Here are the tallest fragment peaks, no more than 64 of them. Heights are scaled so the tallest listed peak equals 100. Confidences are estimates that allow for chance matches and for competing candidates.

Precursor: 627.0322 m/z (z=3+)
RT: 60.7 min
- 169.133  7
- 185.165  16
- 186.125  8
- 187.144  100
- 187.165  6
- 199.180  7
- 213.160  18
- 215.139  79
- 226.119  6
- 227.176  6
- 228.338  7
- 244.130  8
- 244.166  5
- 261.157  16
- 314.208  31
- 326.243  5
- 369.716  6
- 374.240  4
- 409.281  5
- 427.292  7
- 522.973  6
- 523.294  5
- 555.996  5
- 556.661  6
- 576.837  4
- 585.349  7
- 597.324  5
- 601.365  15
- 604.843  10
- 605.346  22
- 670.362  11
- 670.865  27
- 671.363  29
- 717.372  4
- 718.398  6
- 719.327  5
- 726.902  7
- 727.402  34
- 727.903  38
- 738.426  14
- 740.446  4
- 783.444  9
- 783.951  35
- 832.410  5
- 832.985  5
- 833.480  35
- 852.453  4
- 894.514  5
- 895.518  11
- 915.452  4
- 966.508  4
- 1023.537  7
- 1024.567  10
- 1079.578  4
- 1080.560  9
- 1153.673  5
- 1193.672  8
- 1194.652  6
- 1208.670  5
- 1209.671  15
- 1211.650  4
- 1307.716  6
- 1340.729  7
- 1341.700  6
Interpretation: TLVLLMGKEGVHGGLINK - confident, 99%
Modifications: none; Error: -0.7 ppm; Share of listed intensity explained: 50%; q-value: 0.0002; Protein: Profilin-1 (Pfn1, P62962); Species: Mus musculus; Stretches of unproven order: T1-L2, G7-E9, G10-V11, N17-K18
Labelled peaks: 261.157 y2 +NK; 374.240 y3 +I; 244.166 y4²⁺ +L; 601.365 y6 +GG; 738.426 y7 +H; 369.716 y7²⁺; 894.514 y9 +GV; 1208.670 y12 +GKE; 604.843 y12²⁺; 670.362 y13²⁺ +M; 726.902 y14²⁺ +L; 783.444 y15²⁺ +L; 832.985 y16²⁺ +V; 215.139 b2 +TL; 314.208 b3 +V; 427.292 b4 +L; 244.130 y2-NH3; 718.398 y14-NH3²⁺; 409.281 b4-H2O; 187.144 a2; 185.165 int(LV-CO); 186.125 int(GK); 199.180 int(LL-CO); 213.160 int(LV); 227.176 int(LL); 326.243 int(LVL)

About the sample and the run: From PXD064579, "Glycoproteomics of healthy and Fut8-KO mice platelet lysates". This one is from Mus musculus. Sample details: material: platelet lysate; extract: HILIC glycopeptide enrichment of tryptic peptides. The digesting enzyme was trypsin. Mass spectrometer: Orbitrap Exploris 480. Fragmentation method: HCD.